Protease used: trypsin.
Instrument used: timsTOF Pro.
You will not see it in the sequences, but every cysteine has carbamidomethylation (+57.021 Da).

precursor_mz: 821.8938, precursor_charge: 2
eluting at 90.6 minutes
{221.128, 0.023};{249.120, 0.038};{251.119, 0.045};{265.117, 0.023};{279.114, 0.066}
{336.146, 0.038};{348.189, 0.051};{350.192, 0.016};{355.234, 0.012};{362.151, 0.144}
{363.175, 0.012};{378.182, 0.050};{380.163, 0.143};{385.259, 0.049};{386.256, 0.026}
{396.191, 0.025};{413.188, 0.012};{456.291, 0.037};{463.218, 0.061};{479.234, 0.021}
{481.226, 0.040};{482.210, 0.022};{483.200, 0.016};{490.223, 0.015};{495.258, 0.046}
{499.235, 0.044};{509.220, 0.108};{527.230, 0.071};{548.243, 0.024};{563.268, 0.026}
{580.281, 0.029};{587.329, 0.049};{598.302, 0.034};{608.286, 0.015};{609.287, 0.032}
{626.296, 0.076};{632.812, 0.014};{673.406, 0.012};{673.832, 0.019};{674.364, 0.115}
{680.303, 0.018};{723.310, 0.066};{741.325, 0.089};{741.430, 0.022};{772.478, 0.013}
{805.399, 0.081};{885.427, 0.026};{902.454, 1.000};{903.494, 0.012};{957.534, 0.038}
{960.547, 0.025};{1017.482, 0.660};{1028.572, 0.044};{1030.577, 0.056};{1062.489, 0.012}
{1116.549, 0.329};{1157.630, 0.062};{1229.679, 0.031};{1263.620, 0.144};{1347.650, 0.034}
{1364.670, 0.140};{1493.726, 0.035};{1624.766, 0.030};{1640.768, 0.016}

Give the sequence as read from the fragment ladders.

The precursor, m/z 821.8938 with charge state 2+, has neutral mass 1641.773 Da.

y series, reading in from the C-terminus, initial value water plus a proton (19.018):
y? 385.259: +366.241 = an unassigned stretch
y? 456.291: +71.032 = A
y? 587.329: +131.038 = M
y? 674.364: +87.035 = S
y? 805.399: +131.035 = M
y? 902.454: +97.055 = P
y? 1017.482: +115.028 = D
y? 1116.549: +99.067 = V
y? 1263.620: +147.071 = F
y? 1364.670: +101.050 = T
Gap from the last y ion to MH+: 278.11 = a gap, perhaps F + M

The b ions, taken from the N-terminus, build up from a proton (1.007):
b2 279.114: +278.107 = a gap, perhaps D + Y, or F + M
b3 380.163: +101.049 = T
b4 527.230: +147.067 = F
b5 626.296: +99.066 = V
b6 741.325: +115.029 = D

Combined: <gap 278.107>TFVDPMSMA<gap 366.241>. These steps give only the mass of each gap.

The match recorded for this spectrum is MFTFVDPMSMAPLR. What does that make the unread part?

- MF: calculated 278.109, observed 278.107
- PLR: calculated 366.238, observed 366.241
Whole peptide: calculated 1641.772 Da, measured 1641.773.

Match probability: 0.99
Annotation: {"221.128": "int(FT-CO)", "249.120": "int(FT)", "251.119": "a2+", "279.114": "b2+", "348.189": "int(TFV)", "362.151": "b3-H2O+", "378.182": "int(FTF-H2O)", "380.163": "b3+", "385.259": "y3+", "396.191": "int(FTF)", "456.291": "y4+", "463.218": "int(TFVD)", "495.258": "int(FTFV)", "499.235": "a4+", "509.220": "b4-H2O+", "527.230": "b4+", "587.329": "y5+", "598.302": "a5+", "608.286": "b5-H2O+", "626.296": "b5+", "673.832": "y12-H2O++", "674.364": "y6+", "723.310": "b6-H2O+", "741.325": "b6+", "805.399": "y7+", "885.427": "y8-NH3+", "902.454": "y8+", "1017.482": "y9+", "1116.549": "y10+", "1263.620": "y11+", "1347.650": "y12-NH3+", "1364.670": "y12+", "1493.726": "y13-H2O+"}